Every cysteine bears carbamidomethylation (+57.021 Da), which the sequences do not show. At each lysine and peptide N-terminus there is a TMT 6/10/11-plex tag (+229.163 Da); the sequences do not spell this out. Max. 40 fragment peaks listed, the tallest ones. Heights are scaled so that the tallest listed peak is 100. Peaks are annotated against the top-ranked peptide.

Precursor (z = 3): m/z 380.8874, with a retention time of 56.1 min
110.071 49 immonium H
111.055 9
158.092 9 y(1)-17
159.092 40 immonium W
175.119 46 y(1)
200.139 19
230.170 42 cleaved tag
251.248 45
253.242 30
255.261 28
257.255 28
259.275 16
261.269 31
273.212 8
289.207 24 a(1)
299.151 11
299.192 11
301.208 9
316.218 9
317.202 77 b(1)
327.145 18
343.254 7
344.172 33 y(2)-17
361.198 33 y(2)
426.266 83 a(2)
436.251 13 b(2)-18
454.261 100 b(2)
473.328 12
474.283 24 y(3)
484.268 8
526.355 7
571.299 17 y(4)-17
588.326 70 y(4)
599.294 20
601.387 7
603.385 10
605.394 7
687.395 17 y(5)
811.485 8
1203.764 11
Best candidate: SHVNIWR, secure, 99%
Mods: only the fixed ones
Elemental formula: C49[13C]4H82N15[15N]O12
Calculated mass: 1139.6403 Da
Explained intensity: 65%
Protein: Uncharacterized protein (MGAL_10B005637, A0A8B6FYG0)

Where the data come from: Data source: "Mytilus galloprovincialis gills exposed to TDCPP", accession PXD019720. In terms of species, the sample is from Mytilus galloprovincialis. Recorded for this sample: run type: fraction series; material: gills; mixed conditions: control, solvent control (acetone) and TDCPP 10 µg/L at 7 and 28 days; extract: high pH reversed-phase peptide fraction; fraction: fraction 7. Proteins were subjected to digestion with trypsin. The data come from LTQ Orbitrap Elite.